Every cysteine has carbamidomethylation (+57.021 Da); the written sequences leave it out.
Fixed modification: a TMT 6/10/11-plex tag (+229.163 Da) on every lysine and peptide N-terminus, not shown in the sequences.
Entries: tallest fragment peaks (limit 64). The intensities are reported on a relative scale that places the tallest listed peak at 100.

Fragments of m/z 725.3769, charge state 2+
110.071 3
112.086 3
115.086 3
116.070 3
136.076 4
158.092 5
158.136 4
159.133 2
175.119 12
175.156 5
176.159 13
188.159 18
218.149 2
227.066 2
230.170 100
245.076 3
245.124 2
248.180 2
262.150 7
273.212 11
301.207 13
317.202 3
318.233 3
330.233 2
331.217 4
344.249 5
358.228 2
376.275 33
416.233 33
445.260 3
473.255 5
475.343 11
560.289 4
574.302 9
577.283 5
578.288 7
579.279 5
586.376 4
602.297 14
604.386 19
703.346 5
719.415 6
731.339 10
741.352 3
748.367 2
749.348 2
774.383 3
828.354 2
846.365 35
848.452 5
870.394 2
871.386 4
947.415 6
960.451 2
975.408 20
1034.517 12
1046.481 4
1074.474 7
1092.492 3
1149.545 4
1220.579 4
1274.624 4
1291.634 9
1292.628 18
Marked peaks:
376.275: y1
475.343: y2
604.386: y3
719.415: y4
848.452: y5
1034.517: y7
1149.545: y8
301.207: b1
416.233: b2
473.255: b3
602.297: b4
731.339: b5
846.365: b6
975.408: b7
1074.474: b8
586.376: y3-H2O
828.354: b6-H2O
273.212: a1
445.260: a3
574.302: a4
703.346: a5
947.415: a7
1046.481: a8
227.066: ED-H2O internal
245.076: ED internal
230.170: tag ion
First choice: ADGEEDEVK
Confidence: 99%
Elemental formula: C55[13C]8H102N12[15N]2O24
Calculated mass: 1448.7400 Da
Error: -0.6 ppm
Cleavages seen: 8 of 8
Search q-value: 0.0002
Taxon: Homo sapiens
Observed mass: 1448.739 Da

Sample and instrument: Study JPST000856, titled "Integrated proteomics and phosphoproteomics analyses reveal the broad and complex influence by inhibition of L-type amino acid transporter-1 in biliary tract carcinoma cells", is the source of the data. Source species: Homo sapiens. Sample details: strain: KKU-213; material: biliary tract cancer cells; extract: whole proteome. Enzyme: trypsin. Tandem mass spectra were obtained on Q Exactive.